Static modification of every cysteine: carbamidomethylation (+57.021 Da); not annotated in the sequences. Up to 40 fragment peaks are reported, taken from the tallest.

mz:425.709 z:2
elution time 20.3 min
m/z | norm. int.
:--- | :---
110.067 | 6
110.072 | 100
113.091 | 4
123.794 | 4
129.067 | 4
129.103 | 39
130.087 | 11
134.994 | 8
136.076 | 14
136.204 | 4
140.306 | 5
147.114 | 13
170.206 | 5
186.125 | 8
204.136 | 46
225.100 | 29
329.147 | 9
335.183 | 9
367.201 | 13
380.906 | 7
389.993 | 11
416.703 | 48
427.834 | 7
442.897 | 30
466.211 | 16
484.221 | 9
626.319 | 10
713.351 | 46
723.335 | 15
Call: HSSATYGK - 99%
PTMs: none | Calculated monoisotopic mass: 849.3981 Da | Cleavages seen: 5 of 7 | Species: Homo sapiens | Observed mass: 849.403 Da
Fragment annotation:
immonium H: 110.072
y1-H2O: 129.103
y1-NH3: 130.087
immonium Y: 136.076
y1: 147.114
y2-H2O: 186.125
y2: 204.136
b2: 225.100
y3: 367.201
parent-H2O++: 416.703
b5-H2O: 466.211
b5: 484.221
y6: 626.319
y7: 713.351

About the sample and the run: This sample is of Homo sapiens origin. enzyme=trypsin. Fragment ions were generated by HCD.